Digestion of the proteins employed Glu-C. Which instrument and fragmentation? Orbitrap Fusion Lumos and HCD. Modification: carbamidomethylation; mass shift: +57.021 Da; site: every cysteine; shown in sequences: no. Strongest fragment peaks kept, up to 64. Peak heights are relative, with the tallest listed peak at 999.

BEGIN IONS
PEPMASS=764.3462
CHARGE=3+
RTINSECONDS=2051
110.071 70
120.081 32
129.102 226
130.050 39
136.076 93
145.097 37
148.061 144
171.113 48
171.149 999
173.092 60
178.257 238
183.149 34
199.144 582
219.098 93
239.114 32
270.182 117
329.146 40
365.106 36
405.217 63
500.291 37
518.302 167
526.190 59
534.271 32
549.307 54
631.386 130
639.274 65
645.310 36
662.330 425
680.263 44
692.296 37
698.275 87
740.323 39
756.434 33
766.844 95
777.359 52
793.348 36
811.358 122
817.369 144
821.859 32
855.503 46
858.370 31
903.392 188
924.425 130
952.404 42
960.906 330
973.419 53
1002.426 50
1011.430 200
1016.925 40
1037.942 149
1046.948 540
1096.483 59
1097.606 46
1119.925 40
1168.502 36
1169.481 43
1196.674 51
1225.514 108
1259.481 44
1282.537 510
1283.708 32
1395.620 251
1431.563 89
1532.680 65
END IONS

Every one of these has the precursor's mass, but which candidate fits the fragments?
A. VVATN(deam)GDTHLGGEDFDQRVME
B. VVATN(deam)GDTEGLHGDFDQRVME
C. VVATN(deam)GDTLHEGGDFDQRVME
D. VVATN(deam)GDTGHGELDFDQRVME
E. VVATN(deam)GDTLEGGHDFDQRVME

Final answer: A, VVATN(deam)GDTHLGGEDFDQRVME. b and y ion matches: 19 for A, 15 for B, 16 for C, 15 for D and 15 for E.

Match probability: 99%
Peak assignments: 110.07 (imm H), 120.08 (imm F), 130.05 (y(1)-H2O), 145.10 (int(AT-CO)), 148.06 (y(1)), 171.11 (int(VA)), 171.15 (a(2)), 173.09 (int(AT)), 199.14 (b(2)), 239.11 (int(TH)), 270.18 (b(3)), 534.27 (y(4)), 645.31 (y(5)-NH3), 662.33 (y(5)), 766.84 (y(13)++), 777.36 (y(6)), 817.37 (y(14)++), 903.39 (y(16)++), 924.43 (y(7)), 960.91 (y(17)++), 1002.43 (y(18)-H2O++), 1011.43 (y(18)++), 1037.94 (y(19)-H2O++), 1046.95 (y(19)++), 1096.48 (y(20)++), 1168.50 (y(9)), 1225.51 (y(10)), 1282.54 (y(11)), 1395.62 (y(12)), 1532.68 (y(13))